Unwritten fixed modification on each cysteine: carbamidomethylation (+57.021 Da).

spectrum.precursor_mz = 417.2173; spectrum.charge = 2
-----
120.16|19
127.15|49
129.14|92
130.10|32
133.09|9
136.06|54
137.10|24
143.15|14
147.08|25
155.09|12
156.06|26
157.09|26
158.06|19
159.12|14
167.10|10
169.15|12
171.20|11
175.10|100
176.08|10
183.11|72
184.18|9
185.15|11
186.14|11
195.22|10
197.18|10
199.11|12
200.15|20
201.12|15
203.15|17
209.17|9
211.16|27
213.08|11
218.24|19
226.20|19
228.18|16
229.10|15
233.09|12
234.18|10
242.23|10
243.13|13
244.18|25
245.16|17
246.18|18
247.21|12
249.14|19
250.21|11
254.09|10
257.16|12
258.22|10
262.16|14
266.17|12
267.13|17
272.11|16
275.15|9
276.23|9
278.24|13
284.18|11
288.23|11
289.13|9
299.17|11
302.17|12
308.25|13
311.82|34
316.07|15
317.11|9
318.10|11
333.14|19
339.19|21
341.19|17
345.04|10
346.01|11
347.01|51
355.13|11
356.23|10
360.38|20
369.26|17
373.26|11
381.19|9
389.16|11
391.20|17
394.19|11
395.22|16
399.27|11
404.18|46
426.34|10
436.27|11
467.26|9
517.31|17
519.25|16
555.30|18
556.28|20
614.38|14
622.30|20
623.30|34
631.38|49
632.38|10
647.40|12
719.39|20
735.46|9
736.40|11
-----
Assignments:
ion	m/z
y1 or a2	175.10
b2	203.15
y2	246.18
b3-18	299.17
y3	333.14
y4	404.18
y5	517.31
y6	631.38
y6+i	632.38
Plausible peptides: {"AMNLASAR": "99%"}
Modified residues: none
Molecular formula: C33H60N12O11S
Calculated monoisotopic mass: 832.4225 Da
Precursor error: -3.0 ppm
Explained intensity: 15%
Bond coverage: 5 of 7
Taxon: Homo sapiens
Precursor neutral mass: 832.420 Da
Termini: one end was not made by the enzyme
Residues whose order the peaks leave open: A1-M2, A7-R8

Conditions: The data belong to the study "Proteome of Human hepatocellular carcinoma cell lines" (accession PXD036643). Organism of origin: Homo sapiens. Conditions of this sample: run type: fraction series; strain: HCCLM3; material: cultured cells; health: hepatocellular carcinoma; medium: DMEM with 10% fetal bovine serum; extract: whole-cell lysate tryptic peptides, high-pH reversed-phase fractionated; fraction: 3. The protein sample was treated with trypsin for digestion. Setup: Q Exactive HF, HCD. Low-resolution MS/MS; allow 0.5 m/z on fragment masses.